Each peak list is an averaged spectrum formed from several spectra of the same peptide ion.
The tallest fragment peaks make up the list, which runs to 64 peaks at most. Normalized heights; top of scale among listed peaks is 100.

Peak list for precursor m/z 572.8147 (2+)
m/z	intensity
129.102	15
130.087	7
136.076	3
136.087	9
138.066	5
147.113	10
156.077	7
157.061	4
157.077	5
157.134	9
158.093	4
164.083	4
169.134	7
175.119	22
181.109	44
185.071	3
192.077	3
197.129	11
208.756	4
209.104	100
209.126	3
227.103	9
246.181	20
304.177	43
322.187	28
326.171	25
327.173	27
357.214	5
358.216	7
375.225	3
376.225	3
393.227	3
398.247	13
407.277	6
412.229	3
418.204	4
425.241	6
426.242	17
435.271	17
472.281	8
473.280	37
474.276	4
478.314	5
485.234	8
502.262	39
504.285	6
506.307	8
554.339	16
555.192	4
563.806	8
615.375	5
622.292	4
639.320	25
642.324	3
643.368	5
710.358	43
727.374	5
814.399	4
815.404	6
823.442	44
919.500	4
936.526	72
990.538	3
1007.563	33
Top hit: HALLAHPTER
Confidence in the match: 0.99
Modified residues: none
Elemental formula: C50H81N17O14
Monoisotopic mass: 1143.6149 Da
Source protein: Anhydro-N-acetylmuramic acid kinase (anmK, P77570)
Position in protein: 153-162
Peak identities: 158.093 is y1-NH3 | 175.119 is y1 | 181.109 is a2 | 209.104 is b2 | 304.177 is b3-H2O | 322.187 is b3 | 407.277 is a4 | 412.229 is y7++ | 435.271 is b4 | 478.314 is a5 | 485.234 is y4-NH3 | 502.262 is y4 | 504.285 is y9++ | 506.307 is b5 | 563.806 is precursor-H2O++ | 615.375 is a6 | 622.292 is y5-NH3 | 639.320 is y5 | 643.368 is b6 | 710.358 is y6 | 823.442 is y7 | 919.500 is y8-NH3 | 936.526 is y8 | 990.538 is y9-NH3 | 1007.563 is y9

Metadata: Sample origin: Escherichia coli. Fragmentation method: HCD.